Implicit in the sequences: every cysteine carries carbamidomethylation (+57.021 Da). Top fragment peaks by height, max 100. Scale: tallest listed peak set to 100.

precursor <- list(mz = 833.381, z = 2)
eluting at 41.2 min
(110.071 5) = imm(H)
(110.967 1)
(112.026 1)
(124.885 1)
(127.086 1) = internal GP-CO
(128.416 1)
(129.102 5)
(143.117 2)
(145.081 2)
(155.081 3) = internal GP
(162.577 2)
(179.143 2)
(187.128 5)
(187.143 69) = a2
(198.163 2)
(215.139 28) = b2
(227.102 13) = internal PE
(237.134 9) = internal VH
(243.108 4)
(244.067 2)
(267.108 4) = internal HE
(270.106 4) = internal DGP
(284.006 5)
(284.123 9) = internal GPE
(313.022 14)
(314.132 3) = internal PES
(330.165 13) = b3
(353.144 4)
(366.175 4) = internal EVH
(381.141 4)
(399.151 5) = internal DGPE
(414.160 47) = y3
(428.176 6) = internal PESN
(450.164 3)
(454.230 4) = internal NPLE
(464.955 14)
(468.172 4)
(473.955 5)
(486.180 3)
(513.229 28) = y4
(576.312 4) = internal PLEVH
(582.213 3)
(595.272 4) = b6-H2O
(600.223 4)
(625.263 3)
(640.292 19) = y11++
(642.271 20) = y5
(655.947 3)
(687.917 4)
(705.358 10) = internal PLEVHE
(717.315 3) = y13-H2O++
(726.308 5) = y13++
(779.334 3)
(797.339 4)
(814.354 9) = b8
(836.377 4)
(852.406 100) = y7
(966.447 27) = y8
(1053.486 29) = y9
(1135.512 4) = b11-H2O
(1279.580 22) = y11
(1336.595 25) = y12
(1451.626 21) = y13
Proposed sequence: TLDGPESNPLEVHEE
ID confidence: confident, 99%
Other possibilities: n/a
Modifications: none
Calculated mass: 1664.7530 Da
Share of listed intensity explained: 83%
Bond coverage: 9 of 14
Protein: Raftlin (RFTN1, Q14699)
Protein's organism: Homo sapiens
Measured neutral mass: 1664.747 Da

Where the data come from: Sampled organism(s): Homo sapiens. Fragmentation was done with HCD.